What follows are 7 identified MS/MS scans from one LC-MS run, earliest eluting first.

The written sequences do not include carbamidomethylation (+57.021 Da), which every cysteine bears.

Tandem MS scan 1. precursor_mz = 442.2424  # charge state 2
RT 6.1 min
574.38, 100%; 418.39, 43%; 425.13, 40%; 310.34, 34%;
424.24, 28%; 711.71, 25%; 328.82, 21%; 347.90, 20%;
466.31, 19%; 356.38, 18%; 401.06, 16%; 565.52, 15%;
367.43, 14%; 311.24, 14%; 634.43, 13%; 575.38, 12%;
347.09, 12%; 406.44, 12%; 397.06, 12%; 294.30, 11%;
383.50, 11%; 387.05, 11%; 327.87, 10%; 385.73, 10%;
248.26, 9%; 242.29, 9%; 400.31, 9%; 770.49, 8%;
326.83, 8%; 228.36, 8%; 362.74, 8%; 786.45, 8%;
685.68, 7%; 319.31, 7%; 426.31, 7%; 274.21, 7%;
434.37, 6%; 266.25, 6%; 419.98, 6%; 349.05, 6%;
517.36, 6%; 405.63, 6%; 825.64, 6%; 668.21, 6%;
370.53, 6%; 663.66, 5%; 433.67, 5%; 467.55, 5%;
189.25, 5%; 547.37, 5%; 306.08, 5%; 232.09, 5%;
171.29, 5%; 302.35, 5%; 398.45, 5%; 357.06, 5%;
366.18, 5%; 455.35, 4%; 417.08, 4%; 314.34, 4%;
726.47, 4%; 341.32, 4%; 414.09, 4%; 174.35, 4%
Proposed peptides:
- ATHGVVSGR - 0.99
Peak identities: 302.35 -> y3-NH3 | 310.34 -> b3 | 319.31 -> y3 | 356.38 -> y7 2+ | 367.43 -> b4 | 400.31 -> y4-H2O | 418.39 -> y4 | 466.31 -> b5 | 517.36 -> y5 | 547.37 -> b6-H2O | 565.52 -> b6 | 574.38 -> y6 | 575.38 -> y6 isotope | 634.43 -> b7-H2O | 711.71 -> y7

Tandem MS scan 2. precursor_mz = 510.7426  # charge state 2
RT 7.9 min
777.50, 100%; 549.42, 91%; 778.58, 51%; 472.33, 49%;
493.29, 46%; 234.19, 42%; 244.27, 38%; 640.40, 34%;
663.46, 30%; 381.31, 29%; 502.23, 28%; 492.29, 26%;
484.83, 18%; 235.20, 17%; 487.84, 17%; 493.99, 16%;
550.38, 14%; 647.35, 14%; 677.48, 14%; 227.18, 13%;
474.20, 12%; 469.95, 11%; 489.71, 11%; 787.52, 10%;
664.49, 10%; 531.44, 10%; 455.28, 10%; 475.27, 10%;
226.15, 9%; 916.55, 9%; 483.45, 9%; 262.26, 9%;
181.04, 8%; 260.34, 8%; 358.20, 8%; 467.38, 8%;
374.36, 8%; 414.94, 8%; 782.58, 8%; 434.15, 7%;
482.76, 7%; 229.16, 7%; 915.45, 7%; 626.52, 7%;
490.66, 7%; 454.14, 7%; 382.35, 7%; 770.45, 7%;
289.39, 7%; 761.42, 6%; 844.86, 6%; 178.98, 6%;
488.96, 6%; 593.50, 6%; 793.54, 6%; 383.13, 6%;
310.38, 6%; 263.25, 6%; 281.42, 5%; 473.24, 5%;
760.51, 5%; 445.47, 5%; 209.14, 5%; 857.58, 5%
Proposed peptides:
- DQNNPAFSK - 0.99
Peak identities: 226.15 -> b2-H2O | 227.18 -> b2-NH3 | 234.19 -> y2 | 244.27 -> b2 | 358.20 -> b3 | 381.31 -> y3 | 382.35 -> y3 isotope | 455.28 -> b4-NH3 | 472.33 -> b4 | 473.24 -> b4 isotope | 531.44 -> y5-H2O | 549.42 -> y5 | 550.38 -> y5 isotope | 640.40 -> b6 | 663.46 -> y6 | 664.49 -> y6 isotope | 760.51 -> y7-NH3 | 770.45 -> b7-NH3 | 777.50 -> y7 | 778.58 -> y7 isotope | 787.52 -> b7

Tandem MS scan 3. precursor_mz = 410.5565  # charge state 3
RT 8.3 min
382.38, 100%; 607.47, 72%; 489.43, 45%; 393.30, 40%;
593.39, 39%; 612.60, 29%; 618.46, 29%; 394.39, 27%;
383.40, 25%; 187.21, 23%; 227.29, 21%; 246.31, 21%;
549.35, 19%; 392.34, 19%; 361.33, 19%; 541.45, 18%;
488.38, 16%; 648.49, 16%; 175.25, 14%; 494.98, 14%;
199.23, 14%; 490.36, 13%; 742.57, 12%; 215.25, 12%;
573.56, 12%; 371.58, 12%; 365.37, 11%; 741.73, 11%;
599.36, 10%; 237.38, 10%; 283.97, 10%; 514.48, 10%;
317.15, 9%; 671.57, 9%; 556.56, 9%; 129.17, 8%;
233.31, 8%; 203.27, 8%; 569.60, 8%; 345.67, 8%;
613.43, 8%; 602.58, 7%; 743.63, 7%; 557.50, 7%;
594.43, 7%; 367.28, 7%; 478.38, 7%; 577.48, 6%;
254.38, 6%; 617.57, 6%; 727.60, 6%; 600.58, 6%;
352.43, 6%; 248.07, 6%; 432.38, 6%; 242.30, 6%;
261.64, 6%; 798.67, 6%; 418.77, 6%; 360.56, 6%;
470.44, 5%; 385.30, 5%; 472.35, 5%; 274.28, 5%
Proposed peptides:
- STPVVGAENLSR - 0.98
Peak identities: 175.25 -> y1 | 367.28 -> b4-H2O | 371.58 -> b8 2+ | 385.30 -> b4 | 472.35 -> y4-NH3 | 489.43 -> y4 | 490.36 -> y4 isotope | 541.45 -> b6 | 612.60 -> b7 | 613.43 -> b7 isotope | 618.46 -> y5

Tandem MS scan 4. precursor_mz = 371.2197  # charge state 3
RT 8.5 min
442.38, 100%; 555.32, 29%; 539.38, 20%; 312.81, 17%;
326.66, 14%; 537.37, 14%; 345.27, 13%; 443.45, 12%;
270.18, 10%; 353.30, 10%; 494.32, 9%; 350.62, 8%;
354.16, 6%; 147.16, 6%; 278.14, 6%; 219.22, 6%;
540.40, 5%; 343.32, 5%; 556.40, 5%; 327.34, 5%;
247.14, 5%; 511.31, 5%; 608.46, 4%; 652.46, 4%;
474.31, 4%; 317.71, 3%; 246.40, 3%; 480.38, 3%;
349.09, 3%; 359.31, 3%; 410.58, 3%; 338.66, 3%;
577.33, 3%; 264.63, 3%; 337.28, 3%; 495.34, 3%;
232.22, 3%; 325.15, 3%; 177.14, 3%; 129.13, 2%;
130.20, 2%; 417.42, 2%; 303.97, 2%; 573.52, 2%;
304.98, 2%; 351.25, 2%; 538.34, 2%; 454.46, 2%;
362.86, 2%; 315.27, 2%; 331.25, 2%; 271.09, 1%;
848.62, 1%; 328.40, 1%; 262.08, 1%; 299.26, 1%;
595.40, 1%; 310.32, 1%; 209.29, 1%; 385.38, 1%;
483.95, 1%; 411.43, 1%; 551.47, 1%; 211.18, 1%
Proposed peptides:
- EVKDTPPVVK - 0.98
Peak identities: 129.13 -> y1-H2O | 147.16 -> y1 | 246.40 -> y2 | 270.18 -> y5 2+ | 326.66 -> b6-H2O 2+ | 345.27 -> y3 | 442.38 -> y4 | 443.45 -> y4 isotope | 539.38 -> y5 | 540.40 -> y5 isotope | 555.32 -> b5-H2O | 556.40 -> b5-H2O isotope

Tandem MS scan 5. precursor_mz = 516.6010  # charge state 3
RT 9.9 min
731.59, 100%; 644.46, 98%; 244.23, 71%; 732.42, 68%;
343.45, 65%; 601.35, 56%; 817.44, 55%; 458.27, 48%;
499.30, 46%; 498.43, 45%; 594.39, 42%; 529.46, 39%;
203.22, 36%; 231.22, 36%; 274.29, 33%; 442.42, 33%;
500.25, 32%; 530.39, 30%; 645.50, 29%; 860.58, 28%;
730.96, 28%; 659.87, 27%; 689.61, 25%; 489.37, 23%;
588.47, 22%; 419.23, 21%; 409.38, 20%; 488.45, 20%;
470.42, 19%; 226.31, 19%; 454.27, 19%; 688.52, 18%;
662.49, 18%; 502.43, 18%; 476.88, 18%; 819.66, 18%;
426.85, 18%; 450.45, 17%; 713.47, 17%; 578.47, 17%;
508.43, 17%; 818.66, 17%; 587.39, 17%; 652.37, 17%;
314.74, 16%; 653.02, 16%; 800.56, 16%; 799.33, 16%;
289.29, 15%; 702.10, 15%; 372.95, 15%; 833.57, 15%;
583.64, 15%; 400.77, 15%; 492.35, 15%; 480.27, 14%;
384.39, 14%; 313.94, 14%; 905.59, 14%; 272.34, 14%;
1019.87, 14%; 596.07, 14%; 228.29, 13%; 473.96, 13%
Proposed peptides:
- TEKELSESDSVVPK - 0.99
Peak identities: 203.22 -> a2 | 226.31 -> y2-H2O | 231.22 -> b2 | 244.23 -> y2 | 343.45 -> y3 | 409.38 -> b7 2+ | 442.42 -> y4 | 488.45 -> b4 | 529.46 -> y5 | 594.39 -> b11-H2O 2+ | 601.35 -> b5 | 644.46 -> y6 | 645.50 -> y6 isotope | 653.02 -> b12 2+ | 688.52 -> b6 | 731.59 -> y7 | 817.44 -> b7 | 860.58 -> y8

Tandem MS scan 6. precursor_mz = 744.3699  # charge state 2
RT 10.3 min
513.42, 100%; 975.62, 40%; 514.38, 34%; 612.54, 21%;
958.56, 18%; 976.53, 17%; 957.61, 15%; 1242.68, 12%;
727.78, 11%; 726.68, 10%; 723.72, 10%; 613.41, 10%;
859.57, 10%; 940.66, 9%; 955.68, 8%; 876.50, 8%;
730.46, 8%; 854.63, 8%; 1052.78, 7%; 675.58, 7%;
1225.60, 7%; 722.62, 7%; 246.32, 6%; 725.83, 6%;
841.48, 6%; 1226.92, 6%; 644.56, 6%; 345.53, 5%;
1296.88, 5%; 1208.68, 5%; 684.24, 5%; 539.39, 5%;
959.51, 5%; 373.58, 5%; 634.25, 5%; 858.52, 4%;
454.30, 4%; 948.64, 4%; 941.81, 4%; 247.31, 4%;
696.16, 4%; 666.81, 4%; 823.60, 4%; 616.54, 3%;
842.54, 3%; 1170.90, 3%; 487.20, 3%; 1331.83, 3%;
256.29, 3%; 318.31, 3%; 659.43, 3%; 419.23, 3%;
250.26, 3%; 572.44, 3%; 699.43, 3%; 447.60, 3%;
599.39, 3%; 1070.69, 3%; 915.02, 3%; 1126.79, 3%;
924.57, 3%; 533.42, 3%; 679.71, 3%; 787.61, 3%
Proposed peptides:
- MDATNTNQVPAVAR - 0.99
Peak identities: 246.32 -> y2 | 318.31 -> b3 | 419.23 -> b4 | 513.42 -> y5 | 514.38 -> y5 isotope | 533.42 -> b5 | 612.54 -> y6 | 613.41 -> y6 isotope | 634.25 -> b6 | 730.46 -> b7-H2O | 854.63 -> y8 | 858.52 -> b8-H2O | 859.57 -> b8-NH3 | 876.50 -> b8 | 955.68 -> y9 | 957.61 -> b9-H2O | 958.56 -> b9-NH3 | 959.51 -> b9-NH3 isotope | 975.62 -> b9 | 976.53 -> b9 isotope | 1052.78 -> y10-NH3 | 1170.90 -> y11 | 1225.60 -> b12-NH3 | 1242.68 -> b12

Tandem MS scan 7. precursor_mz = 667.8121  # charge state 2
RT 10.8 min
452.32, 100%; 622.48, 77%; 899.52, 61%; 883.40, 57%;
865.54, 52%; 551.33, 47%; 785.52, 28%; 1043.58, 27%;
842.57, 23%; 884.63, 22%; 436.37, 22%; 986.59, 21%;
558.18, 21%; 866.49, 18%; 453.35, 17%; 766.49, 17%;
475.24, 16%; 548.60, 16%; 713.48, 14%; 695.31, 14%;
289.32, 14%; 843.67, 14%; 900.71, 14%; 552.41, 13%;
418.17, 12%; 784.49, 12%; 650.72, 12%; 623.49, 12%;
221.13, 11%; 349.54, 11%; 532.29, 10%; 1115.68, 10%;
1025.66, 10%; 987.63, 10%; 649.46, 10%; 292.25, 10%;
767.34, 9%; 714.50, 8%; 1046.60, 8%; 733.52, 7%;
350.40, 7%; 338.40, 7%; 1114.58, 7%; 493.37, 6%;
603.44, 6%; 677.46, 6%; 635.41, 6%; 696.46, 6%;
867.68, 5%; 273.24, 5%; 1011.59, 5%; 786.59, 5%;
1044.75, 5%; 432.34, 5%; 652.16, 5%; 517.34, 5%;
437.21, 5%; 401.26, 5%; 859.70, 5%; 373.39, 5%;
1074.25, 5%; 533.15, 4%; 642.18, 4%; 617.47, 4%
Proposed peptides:
- GYAGSGGYAVYNR - 0.99
Peak identities: 221.13 -> b2 | 289.32 -> y2 | 292.25 -> b3 | 436.37 -> b5 | 437.21 -> b5 isotope | 452.32 -> y3 | 453.35 -> y3 isotope | 475.24 -> b6-H2O | 493.37 -> b6 | 532.29 -> b7-H2O | 533.15 -> b7-H2O isotope | 551.33 -> y4 | 552.41 -> y4 isotope | 622.48 -> y5 | 623.49 -> y5 isotope | 695.31 -> b8-H2O | 696.46 -> b8-H2O isotope | 713.48 -> b8 | 714.50 -> b8 isotope | 766.49 -> b9-H2O | 767.34 -> b9-H2O isotope | 784.49 -> b9 | 785.52 -> y6 | 786.59 -> y6 isotope | 842.57 -> y7 | 843.67 -> y7 isotope | 865.54 -> b10-H2O | 866.49 -> b10-H2O isotope | 883.40 -> b10 | 899.52 -> y8 | 900.71 -> y8 isotope | 986.59 -> y9 | 987.63 -> y9 isotope | 1025.66 -> y10-H2O | 1043.58 -> y10 | 1044.75 -> y10 isotope | 1046.60 -> b11 | 1114.58 -> y11

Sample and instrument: The sample under study is from Bombyx mori. Protease: trypsin. Fragmentation by CID; spectra measured on LTQ Orbitrap Velos. Fragment masses are of low resolution, good to about 0.5 m/z.